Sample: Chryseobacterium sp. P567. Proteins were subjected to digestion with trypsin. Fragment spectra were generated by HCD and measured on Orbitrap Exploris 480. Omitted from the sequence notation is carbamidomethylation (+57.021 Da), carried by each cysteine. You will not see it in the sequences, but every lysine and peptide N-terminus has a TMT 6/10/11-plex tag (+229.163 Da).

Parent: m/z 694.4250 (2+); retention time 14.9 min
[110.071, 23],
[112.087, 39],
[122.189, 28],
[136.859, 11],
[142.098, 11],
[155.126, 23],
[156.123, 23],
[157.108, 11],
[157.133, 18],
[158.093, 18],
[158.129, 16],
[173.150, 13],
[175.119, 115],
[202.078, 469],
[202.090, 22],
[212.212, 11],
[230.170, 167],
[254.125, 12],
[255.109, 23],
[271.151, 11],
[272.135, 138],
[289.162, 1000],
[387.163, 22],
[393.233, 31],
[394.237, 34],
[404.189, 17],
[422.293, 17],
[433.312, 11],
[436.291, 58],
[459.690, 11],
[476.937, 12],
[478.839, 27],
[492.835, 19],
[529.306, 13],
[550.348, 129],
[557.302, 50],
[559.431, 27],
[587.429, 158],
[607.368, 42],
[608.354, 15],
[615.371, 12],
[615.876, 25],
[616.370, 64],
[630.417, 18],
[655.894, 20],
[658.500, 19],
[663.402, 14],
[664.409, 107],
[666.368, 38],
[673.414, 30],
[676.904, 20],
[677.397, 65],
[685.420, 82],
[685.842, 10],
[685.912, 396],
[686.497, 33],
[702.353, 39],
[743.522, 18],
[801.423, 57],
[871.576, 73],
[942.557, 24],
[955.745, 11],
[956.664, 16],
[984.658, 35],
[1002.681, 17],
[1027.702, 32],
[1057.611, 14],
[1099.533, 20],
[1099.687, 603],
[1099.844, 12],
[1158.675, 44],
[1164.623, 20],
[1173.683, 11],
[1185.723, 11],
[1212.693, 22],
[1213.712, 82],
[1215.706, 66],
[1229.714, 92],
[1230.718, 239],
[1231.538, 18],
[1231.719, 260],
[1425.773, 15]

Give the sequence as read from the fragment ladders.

Precursor record: m/z 694.4250 | charge 2+ | neutral mass 1386.835 Da.

From the C-terminus, the y series, with water plus one proton (19.018) as its origin:
y1 175.119: +156.101 = R
y2 289.162: +114.043 = N
y3 404.189: +115.027 = D
y ion 702.353: +298.164 = a gap that this step does not resolve
y ion 801.423: +99.070 = V
Delta mass, final y ion to intact peptide (MH+): 586.42 = K(+229.16) with the terminal +229.16

b series | from N-terminus | start H+ (1.007):
b1 587.429: +586.422 = K(+229.16) with the terminal +229.16
b2 686.497: +99.068 = V
b3 743.522: +57.025 = G
b4 871.576: +128.054 = Q
b5 984.658: +113.082 = L/I
b6 1099.687: +115.029 = D
Delta mass, final b ion to full peptide (MH+ minus water): 270.15 = tentatively N + R, order unknown

It matches KVGQIDNR, which is 1386.835 Da by calculation. Telling L from I takes more than these masses.

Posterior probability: 99%
Ions assigned: 112.087 imm. R-NH3, 157.108 y1-H2O, 158.093 y1-NH3, 175.119 y1, 230.170 whole tag, 271.151 y2-H2O, 272.135 y2-NH3, 289.162 y2, 387.163 y3-NH3, 404.189 y3, 436.291 b4++, 492.835 b5++, 550.348 b6++, 559.431 a1, 587.429 b1, 607.368 b7++, 658.500 a2, 685.420 prec-H2O++, 685.912 prec-NH3++, 686.497 b2, 702.353 y6, 743.522 b3, 801.423 y7, 871.576 b4, 956.664 a5, 984.658 b5, 1099.687 b6